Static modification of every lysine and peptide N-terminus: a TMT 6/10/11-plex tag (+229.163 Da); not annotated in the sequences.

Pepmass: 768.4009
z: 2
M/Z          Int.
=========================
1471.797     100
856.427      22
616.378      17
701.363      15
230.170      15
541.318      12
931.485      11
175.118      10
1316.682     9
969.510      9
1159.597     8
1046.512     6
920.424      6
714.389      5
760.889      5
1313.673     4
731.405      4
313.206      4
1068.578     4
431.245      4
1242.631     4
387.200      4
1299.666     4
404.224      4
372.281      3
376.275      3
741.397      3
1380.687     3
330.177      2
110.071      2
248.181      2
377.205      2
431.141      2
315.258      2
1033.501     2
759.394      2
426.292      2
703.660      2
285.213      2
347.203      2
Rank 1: M[Oxidation]LDAEDIVGTAR (confidence 99%)
Mods: oxidation on M1 | Molecular formula: C61[13C]4H111N16[15N]O23S | Theoretical neutral mass: 1534.7864 Da | Precursor error: +0.6 ppm | Share of listed intensity explained: 46% | Bond coverage: 9 of 11 | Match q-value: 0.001 | Protein: F-actin cross-linking protein (ACTN1, A0A8I3RT50) | Position in protein: 263-274 | Organism: Canis lupus
Peaks accounted for: 175.118 y1; 347.203 y3; 404.224 y4; 616.378 y6; 731.405 y7; 931.485 y9; 1046.512 y10; 1159.597 y11; 377.205 b1; 920.424 b6; 1033.501 b7; 330.177 y3-NH3; 387.200 y4-NH3; 426.292 b2-CH4SO; 541.318 b3-CH4SO; 741.397 b5-CH4SO; 856.427 b6-CH4SO; 969.510 b7-CH4SO; 1068.578 b8-CH4SO; 759.394 precursor-H2O^2; 431.141 internal-DAED; 230.170 whole tag

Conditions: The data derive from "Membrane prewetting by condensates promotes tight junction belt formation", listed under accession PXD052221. The sample material stems from Canis lupus familiaris. Recorded for this sample: strain: MDCK-II. Enzyme used for proteolysis: trypsin. Spectrometer: Orbitrap Fusion Lumos.